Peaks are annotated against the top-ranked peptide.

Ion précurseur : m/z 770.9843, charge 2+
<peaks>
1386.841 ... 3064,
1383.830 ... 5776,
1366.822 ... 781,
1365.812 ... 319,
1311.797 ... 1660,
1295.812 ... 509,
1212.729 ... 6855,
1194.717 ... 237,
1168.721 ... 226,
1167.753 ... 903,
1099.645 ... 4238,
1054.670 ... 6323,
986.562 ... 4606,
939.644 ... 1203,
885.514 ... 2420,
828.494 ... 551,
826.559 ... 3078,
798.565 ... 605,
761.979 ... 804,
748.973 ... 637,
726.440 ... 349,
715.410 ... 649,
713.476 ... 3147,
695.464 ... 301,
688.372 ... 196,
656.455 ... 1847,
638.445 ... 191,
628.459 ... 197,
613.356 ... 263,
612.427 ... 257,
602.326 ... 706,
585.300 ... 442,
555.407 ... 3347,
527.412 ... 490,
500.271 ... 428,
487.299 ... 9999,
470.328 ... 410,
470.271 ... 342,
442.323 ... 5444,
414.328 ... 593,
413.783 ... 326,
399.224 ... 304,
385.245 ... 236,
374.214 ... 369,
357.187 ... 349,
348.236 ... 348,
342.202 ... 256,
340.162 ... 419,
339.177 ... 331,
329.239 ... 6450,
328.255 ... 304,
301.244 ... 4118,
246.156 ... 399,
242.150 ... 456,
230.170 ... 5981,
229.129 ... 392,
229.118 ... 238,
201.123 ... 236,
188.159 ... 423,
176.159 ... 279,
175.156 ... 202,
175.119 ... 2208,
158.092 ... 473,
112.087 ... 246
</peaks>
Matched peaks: 175.119 [y1 +R]; 246.156 [y2 +A]; 374.214 [y3 +Q]; 487.299 [y4 +L]; 602.326 [y5 +D]; 715.410 [y6 +L]; 828.494 [y7 +L]; 885.514 [y8 +G]; 986.562 [y9 +T]; 1099.645 [y10 +L]; 1212.729 [y11 +L]; 329.239 [b1 +(tmt)-V]; 442.323 [b2 +L]; 555.407 [b3 +L]; 656.455 [b4 +T]; 713.476 [b5 +G]; 826.559 [b6 +L]; 939.644 [b7 +L]; 1054.670 [b8 +D]; 1167.753 [b9 +L]; 1295.812 [b10 +Q]; 158.092 [y1-17]; 229.129 [y2-17]; 357.187 [y3-17]; 470.271 [y4-17]; 585.300 [y5-17]; 1194.717 [y11-18]; 638.445 [b4-18]; 695.464 [b5-18]; 301.244 [a1]; 414.328 [a2]; 527.412 [a3]; 628.459 [a4]; 798.565 [a6]; 761.979 [prec-18^2+]; 201.123 [internal LD-28]; 229.118 [internal LD]; 242.150 [internal LQ]; 342.202 [internal LLD]; 385.245 [internal LLTG]; 399.224 [internal GLLD]; 112.087 [imm R-17]; 230.170 [tag ion]
Putative IDs:
1. (tmt)-VLLTGLLDLQAR (prob. 0.99)
Molecular formula: C67[13C]4H126N17[15N]O19 | Theoretical neutral mass: 1539.9551 Da | Precursor error: -0.7 ppm | Share of listed intensity explained: 83% | Backbone bonds with an ion: 11 of 11 | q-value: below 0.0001 | Order not shown by the fragments: none

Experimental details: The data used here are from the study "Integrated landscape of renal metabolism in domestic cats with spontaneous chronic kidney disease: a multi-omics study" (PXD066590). The sample was prepared from Felis catus. The sample: material: kidney medulla. Proteolysis was carried out with trypsin. What were the spectra measured on? Orbitrap Fusion Lumos.